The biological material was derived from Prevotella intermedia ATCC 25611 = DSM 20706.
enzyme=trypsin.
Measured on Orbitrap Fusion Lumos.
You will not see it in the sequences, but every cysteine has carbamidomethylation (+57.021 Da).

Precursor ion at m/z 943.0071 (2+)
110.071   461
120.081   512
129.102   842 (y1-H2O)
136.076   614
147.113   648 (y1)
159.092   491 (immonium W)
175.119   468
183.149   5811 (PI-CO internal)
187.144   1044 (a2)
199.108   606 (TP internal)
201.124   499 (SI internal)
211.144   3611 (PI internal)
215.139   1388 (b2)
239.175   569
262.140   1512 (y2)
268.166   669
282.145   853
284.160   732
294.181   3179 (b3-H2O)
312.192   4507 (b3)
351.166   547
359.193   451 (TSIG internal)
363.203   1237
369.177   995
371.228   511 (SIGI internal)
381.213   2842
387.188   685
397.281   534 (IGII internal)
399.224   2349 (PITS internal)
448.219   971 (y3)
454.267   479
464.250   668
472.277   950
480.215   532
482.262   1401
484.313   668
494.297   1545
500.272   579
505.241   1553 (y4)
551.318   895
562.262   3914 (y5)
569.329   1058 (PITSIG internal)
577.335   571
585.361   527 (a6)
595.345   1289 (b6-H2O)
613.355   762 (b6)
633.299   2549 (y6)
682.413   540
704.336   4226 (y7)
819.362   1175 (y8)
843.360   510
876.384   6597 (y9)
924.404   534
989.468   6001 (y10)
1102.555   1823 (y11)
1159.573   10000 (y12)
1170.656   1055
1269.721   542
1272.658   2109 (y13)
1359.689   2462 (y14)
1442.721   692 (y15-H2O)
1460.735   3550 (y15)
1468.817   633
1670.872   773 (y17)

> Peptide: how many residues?
A total of 19 residues.

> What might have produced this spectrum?
LTPITSIGIIGDAAGGWDK
Reliability: 99%

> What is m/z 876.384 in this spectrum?
The signal at m/z 876.384 corresponds to y9, namely the last 9 residues (GDAAGGWDK), charge 1+.

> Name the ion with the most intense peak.
The identity of the m/z 1159.573 peak is y12: the last 12 residues (GIIGDAAGGWDK), charge 1+.